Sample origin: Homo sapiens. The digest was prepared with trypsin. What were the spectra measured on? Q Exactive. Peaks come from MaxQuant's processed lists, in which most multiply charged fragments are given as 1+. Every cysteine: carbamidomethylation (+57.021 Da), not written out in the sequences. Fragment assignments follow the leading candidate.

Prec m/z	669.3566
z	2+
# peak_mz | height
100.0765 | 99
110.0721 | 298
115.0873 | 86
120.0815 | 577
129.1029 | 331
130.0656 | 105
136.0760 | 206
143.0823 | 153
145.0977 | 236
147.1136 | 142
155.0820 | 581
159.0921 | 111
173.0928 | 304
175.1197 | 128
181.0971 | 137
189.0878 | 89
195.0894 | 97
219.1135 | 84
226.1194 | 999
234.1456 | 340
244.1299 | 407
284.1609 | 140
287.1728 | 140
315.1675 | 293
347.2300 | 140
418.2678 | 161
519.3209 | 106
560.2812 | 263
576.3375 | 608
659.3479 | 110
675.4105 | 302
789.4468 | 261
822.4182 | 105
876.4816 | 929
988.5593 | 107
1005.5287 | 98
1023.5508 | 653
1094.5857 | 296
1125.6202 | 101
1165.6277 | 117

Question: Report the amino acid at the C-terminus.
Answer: K (lysine).

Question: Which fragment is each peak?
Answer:
147.1136	y1
234.1456	y2
347.2300	y3
418.2678	y4
519.3209	y5
576.3375	y6
675.4105	y7
789.4468	y8
876.4816	y9
1023.5508	y10
1094.5857	y11
1165.6277	y12
173.0928	b2
244.1299	b3
315.1675	b4
129.1029	y1-H2O
155.0820	b2-H2O
226.1194	b3-H2O
145.0977	a2
287.1728	a4
115.0873	internal-AA-CO
143.0823	internal-AA
219.1135	internal-AF
120.0815	immonium F

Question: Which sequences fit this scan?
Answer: ATAAFSNVGTAISK
Certainty: very high, 99%

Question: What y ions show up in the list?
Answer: y1, y2, y3, y4, y5, y6, y7, y8, y9, y10, y11 and y12.

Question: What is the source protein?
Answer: Tumor protein D53 (TPD52L1, Q16890), residues 110 to 123.